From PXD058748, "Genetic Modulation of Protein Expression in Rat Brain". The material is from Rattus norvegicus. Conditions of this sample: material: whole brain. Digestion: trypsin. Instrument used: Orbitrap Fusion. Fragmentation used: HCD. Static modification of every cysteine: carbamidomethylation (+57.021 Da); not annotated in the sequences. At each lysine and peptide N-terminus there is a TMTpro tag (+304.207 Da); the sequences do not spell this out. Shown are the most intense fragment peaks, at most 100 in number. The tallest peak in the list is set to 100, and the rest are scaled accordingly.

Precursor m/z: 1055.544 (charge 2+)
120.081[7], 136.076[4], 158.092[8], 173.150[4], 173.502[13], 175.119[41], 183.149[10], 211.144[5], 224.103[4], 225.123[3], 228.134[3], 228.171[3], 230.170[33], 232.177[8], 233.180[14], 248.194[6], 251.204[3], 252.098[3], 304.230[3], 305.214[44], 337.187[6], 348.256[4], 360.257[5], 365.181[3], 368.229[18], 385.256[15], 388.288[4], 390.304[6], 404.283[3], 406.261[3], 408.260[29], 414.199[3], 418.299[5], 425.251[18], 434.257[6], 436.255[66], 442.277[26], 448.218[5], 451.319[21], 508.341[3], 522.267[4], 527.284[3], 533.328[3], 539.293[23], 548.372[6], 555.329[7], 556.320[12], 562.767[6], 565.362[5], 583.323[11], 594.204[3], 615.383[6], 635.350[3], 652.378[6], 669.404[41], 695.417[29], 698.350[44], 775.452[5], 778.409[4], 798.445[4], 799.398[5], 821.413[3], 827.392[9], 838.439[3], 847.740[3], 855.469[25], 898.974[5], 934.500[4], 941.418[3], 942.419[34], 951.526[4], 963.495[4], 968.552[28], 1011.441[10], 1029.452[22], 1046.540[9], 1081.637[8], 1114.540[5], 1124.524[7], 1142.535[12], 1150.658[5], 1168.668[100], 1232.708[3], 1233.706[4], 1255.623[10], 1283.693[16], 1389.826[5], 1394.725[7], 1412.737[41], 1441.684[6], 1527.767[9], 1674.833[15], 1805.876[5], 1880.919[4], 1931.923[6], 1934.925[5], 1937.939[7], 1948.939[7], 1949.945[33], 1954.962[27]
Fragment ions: 120.081 (F immonium), 158.092 (y1-NH3), 175.119 (y1), 183.149 (int(PL-CO)), 211.144 (int(PL)), 228.134 (int(LN)), 305.214 (intact tag), 368.229 (y3-NH3), 385.256 (y3), 408.260 (a1), 414.199 (int(GELN)), 425.251 (y4-NH3), 436.255 (b1), 442.277 (y4), 539.293 (y5-NH3), 555.329 (a2), 556.320 (y5), 583.323 (b2), 652.378 (y6-NH3), 669.404 (y6), 698.350 (b3), 798.445 (y7), 799.398 (a4), 827.392 (b4), 838.439 (y8-NH3), 855.469 (y8), 942.419 (b5), 951.526 (y9-NH3), 968.552 (y9), 1011.441 (b6-H2O), 1029.452 (b6), 1046.540 (p-H2O 2+), 1081.637 (y10), 1114.540 (a7), 1124.524 (b7-H2O), 1142.535 (b7), 1150.658 (y11-H2O), 1168.668 (y11), 1255.623 (b8), 1283.693 (y12), 1394.725 (y13-H2O), 1412.737 (y13), 1441.684 (b10), 1527.767 (y14), 1674.833 (y15)
Leading candidate: MFDEDSILGELNGPLR
Estimated confidence: confident, 99%
Mods: only the fixed ones
Monoisotopic mass: 2109.0737 Da
Explained intensity: 69%
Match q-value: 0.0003
Observed mass: 2109.073 Da
Order taken from the database: P14-L15